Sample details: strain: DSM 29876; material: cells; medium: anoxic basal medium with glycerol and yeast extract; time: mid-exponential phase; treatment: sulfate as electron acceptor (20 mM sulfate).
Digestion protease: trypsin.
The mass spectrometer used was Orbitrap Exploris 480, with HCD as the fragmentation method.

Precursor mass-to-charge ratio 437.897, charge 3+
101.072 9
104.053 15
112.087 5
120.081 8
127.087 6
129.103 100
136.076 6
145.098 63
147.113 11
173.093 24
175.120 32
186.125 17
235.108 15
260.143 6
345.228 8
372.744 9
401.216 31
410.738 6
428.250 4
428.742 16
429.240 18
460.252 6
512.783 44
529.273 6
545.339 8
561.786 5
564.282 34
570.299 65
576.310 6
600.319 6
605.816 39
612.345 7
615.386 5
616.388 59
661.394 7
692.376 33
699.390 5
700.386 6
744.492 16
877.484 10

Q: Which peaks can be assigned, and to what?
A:
immonium R-NH3 112.087
immonium F 120.081
immonium Y 136.076
a_2 145.098
b_2 173.093
y_1 175.120
internal GK 186.125
y_3 401.216
y_6 2+ 410.738
y_8 2+ 512.783
y_9-NH3 2+ 561.786
y_4 564.282
y_9 2+ 570.299
y_10 2+ 605.816
y_5 692.376
y_7 877.484

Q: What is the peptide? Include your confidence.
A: TADFGKKYPER
Confidence: 99%

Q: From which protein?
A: Transketolase C-terminal/Pyruvate-ferredoxin oxidoreductase domain II (DEACI_0330, A0A8S0VVK4), residues 38 to 48.

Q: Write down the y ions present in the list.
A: y1, y3, y4, y5, y6, y7, y8, y9 and y10.